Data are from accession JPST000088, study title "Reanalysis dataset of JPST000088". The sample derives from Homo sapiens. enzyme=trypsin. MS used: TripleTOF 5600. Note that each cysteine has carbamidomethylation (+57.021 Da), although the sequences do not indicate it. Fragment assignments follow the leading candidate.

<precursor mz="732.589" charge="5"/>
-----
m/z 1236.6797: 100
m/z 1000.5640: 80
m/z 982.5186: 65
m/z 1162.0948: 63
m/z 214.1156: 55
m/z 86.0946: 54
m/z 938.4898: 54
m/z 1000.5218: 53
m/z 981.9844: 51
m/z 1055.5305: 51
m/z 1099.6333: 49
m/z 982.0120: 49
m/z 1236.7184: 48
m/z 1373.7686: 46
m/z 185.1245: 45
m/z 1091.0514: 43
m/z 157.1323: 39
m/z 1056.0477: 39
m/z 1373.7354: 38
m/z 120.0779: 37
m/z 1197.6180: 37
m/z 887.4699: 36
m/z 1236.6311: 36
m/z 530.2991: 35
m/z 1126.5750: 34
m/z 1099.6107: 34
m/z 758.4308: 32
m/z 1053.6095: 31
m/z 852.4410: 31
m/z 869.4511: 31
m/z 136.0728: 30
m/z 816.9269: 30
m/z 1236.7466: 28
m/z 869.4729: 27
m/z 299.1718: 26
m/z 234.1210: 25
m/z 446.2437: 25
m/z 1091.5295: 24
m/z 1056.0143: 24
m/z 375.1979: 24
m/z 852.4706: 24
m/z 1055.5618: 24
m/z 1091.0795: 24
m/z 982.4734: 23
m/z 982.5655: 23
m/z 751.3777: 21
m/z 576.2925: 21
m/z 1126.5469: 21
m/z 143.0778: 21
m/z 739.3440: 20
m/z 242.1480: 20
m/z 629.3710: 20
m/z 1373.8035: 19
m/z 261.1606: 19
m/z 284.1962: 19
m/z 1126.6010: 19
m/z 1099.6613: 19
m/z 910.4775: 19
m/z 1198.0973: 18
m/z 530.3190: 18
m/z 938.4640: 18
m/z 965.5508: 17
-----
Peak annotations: 86.0946 = Imm-L/I; 120.0779 = Imm-F; 136.0728 = Imm-Y; 157.1323 = a2; 261.1606 = internal-FL; 284.1962 = internal-ALV; 299.1718 = b3; 446.2437 = b4; 530.2991 = y4; 629.3710 = y5; 751.3777 = y19+++; 758.4308 = y6; 816.9269 = y13++; 852.4410 = b7-NH3; 869.4511 = b7; 887.4699 = y7; 938.4640 = y15++; 981.9844 = y16++; 982.5186 = y8-H2O; 1000.5640 = y8; 1055.5305 = y17++; 1091.0514 = y18++; 1099.6107 = y9; 1126.5469 = y19++; 1162.0948 = y20++; 1197.6180 = y21++; 1236.6797 = y10; 1373.7354 = y11
Sequence: ALNFLFYLALVAAAAFSGWCVHHVLEEVQQVR
Certainty: 0.99
Modified residues: only the fixed ones
Formula: C172H256N44O43S
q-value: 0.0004
Protein's organism: Homo sapiens
Measured neutral mass: 3657.909 Da
Order not fixed by the main ion series: A1-N3, L5-Y7, L8-V11, G18-W19, C20-V21, Q29-R32